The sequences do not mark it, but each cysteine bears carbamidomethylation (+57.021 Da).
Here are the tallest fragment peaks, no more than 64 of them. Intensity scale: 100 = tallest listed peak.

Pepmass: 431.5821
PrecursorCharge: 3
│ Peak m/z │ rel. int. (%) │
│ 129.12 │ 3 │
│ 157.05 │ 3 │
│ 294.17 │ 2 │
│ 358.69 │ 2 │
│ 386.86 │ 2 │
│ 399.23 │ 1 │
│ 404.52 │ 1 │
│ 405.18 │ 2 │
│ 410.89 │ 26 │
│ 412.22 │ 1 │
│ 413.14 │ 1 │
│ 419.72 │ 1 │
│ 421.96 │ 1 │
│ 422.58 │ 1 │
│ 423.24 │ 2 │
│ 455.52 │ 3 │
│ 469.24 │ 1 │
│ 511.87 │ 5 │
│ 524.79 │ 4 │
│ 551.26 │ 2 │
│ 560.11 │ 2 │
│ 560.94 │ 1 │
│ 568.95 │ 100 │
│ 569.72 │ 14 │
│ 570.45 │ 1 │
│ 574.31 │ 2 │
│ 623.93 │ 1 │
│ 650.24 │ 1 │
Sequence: GVNLHPSTNIIK
Probability correct: 90%
Modified residues: none
Calculated mass: 1291.7248 Da
Precursor error: -0.3 ppm
Intensity explained: 61%
Species: Ceratopteris richardii
Measured neutral mass: 1291.724 Da
Stretches of unproven order: G1-V2, P6-I11
Ion assignments: y10²⁺ 568.95, y9²⁺ 511.87, b2 157.05, y8²⁺ 455.52, b11²⁺ 574.31, y7²⁺ 386.86

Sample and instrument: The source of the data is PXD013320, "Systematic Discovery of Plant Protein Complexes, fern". In terms of species, the sample is from Ceratopteris richardii. Digested with trypsin. Measured on Orbitrap Fusion. Fragment masses are of low resolution, good to about 0.5 m/z.